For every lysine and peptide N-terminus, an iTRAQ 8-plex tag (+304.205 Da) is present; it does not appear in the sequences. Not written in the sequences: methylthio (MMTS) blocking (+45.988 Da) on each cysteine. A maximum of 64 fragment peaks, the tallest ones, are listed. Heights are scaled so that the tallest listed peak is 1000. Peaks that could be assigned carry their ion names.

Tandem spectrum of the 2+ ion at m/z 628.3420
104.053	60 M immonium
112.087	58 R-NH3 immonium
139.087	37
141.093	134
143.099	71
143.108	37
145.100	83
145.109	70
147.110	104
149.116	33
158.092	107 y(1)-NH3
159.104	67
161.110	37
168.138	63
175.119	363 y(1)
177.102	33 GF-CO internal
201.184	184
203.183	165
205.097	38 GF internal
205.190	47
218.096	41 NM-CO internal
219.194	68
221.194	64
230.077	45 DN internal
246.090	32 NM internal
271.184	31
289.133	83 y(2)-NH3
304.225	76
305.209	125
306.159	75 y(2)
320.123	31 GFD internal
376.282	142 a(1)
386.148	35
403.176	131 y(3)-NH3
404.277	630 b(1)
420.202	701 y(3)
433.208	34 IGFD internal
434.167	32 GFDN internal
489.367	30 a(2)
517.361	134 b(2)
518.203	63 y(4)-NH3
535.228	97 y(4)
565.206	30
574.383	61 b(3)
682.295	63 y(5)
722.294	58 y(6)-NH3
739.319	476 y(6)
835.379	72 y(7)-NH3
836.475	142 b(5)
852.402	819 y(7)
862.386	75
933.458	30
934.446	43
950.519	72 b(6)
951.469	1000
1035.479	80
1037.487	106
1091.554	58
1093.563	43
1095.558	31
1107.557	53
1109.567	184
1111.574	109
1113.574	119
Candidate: VIGFDNMR
ID confidence: 0.99
Calculated mass: 1254.6697 Da; Bonds covered: 7 of 7; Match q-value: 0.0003; Order not fixed by the main ion series: none

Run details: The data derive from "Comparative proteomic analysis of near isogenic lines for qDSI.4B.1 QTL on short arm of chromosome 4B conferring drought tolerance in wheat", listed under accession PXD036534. The biological source of the sample is Triticum aestivum. Recorded for this sample: strain: near-isogenic line pair qDSI.4B.1-8; material: flag leaf; time: 7 days after anthesis; fraction: 8. Digestion protease: trypsin. Source instrument: Q Exactive HF.